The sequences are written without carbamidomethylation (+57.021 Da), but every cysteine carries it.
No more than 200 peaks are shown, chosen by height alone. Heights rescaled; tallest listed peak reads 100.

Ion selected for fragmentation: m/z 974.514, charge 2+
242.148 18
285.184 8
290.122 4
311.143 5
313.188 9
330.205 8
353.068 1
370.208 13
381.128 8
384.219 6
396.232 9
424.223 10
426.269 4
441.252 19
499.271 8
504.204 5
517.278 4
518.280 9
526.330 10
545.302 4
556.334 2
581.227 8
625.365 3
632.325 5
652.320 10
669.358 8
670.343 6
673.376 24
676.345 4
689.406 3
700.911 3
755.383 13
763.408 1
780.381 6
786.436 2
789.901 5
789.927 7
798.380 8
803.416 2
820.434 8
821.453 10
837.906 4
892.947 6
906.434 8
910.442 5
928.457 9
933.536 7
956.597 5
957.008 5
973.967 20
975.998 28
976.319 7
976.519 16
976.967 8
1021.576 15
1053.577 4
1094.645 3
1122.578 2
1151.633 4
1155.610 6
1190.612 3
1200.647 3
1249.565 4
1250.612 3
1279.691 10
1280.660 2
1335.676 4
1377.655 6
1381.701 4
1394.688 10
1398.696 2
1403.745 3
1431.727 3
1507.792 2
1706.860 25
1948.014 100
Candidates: {"GALQAIDQMSLFRPLCK": "very high, 99%"}
Theoretical neutral mass: 1947.0070 Da
Bond coverage: 11 of 16
Species: Mus musculus
Measured neutral mass: 1947.013 Da
Order taken from the database: G1-L3, Q8-M9, P14-L15, C16-K17
Peak annotations: 517.278 is y4, 673.376 is y5, 820.434 is y6, 933.536 is y7, 1394.688 is y11, 1507.792 is y12, 789.901 is y13++, 1706.860 is y14, 242.148 is b3, 370.208 is b4, 441.252 is b5, 669.358 is b7, 928.457 is b9, 1431.727 is b13, 821.453 is b15++, 290.122 is y2-NH3, 499.271 is y4-H2O, 803.416 is y6-NH3, 1377.655 is y11-NH3, 424.223 is b5-NH3, 652.320 is b7-NH3, 780.381 is b8-NH3, 910.442 is b9-H2O, 892.947 is b16-NH3++, 1403.745 is a13, 1948.014 is precursor, 313.188 is internal ALQ, 426.269 is internal LQAI

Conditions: The specimen is from Mus musculus. The peptides come from proteins digested with trypsin. The peptides were measured on timsTOF Pro. Fragment peaks have been charge-reduced to 1+ wherever their charge could be determined.